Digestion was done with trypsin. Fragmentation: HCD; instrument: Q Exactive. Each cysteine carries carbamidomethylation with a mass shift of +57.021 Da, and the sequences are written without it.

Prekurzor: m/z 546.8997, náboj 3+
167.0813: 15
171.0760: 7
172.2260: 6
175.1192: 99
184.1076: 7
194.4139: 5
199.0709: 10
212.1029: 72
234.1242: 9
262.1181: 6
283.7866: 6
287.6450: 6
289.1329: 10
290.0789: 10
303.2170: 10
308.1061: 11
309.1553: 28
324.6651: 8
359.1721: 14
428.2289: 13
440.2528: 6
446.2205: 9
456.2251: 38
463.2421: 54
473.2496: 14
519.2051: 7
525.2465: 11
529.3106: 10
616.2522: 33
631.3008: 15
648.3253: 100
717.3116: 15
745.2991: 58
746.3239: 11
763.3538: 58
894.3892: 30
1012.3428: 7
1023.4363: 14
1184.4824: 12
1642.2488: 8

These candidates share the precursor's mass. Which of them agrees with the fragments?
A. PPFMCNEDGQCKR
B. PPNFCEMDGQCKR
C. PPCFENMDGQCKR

PPNFCEMDGQCKR, labeled B. b and y ions matched: 6 for A, 12 for B and 8 for C.

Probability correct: 99%
Ion assignments:
y1: 175.12
y2: 303.22
y3: 463.24
y5: 648.33
y5^2: 324.67
y6: 763.35
y7: 894.39
y8: 1023.44
b3: 309.16
b4: 456.23
b5: 616.25
b6: 745.30
y3-17: 446.22
y4-17^2: 287.65
y5-17: 631.30
y6-17: 746.32
a4: 428.23
internal PN-28: 184.11
internal PN: 212.10
internal NF-28: 234.12
internal NF: 262.12
internal CK: 289.13
internal CE: 290.08
internal FC: 308.11
internal PNF: 359.17
internal PNFC: 519.21